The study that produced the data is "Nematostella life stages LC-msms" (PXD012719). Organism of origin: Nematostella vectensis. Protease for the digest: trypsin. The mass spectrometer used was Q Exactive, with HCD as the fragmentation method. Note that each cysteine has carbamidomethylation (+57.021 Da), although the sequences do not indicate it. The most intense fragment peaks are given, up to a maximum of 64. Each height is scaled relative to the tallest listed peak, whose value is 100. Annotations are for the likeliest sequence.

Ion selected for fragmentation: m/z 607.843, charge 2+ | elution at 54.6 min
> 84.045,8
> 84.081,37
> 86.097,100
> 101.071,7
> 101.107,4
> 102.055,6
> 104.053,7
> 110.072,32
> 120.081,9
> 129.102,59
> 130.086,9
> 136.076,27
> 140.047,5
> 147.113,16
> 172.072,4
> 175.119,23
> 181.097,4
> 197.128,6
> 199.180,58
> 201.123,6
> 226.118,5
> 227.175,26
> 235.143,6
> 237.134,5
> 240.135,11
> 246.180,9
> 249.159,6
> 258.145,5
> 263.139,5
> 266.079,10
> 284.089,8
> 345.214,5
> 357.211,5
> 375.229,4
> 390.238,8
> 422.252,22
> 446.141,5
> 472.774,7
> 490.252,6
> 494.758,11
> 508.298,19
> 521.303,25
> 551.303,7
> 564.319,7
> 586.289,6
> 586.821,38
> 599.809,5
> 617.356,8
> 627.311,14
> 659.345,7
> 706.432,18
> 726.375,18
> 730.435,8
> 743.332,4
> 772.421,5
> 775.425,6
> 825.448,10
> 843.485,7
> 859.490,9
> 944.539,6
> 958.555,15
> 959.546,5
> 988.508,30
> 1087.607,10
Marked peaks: 147.113 -> y1 | 246.180 -> y2 | 375.229 -> y3 | 490.252 -> y4 | 627.311 -> y5 | 726.375 -> y6 | 825.448 -> y7 | 988.508 -> y8 | 494.758 -> y8^2 | 551.303 -> y9^2 | 227.175 -> b2 | 390.238 -> b3 | 129.102 -> y1-H2O | 130.086 -> y1-NH3 | 357.211 -> y3-H2O | 199.180 -> a2 | 235.143 -> internal YV-CO | 237.134 -> internal VH | 263.139 -> internal YV | 84.045 -> immonium E-H2O | 84.081 -> immonium K-NH3 | 86.097 -> immonium L/I | 101.107 -> immonium K | 102.055 -> immonium E | 110.072 -> immonium H | 136.076 -> immonium Y
Ranking:
* IIYVVHDEVK (0.99)
Elemental formula: C57H91N13O16; Calculated mass: 1213.6707 Da; Explained intensity: 59%; Bond coverage: 9 of 9; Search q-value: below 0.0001; Measured neutral mass: 1213.671 Da; Residues whose order the peaks leave open: none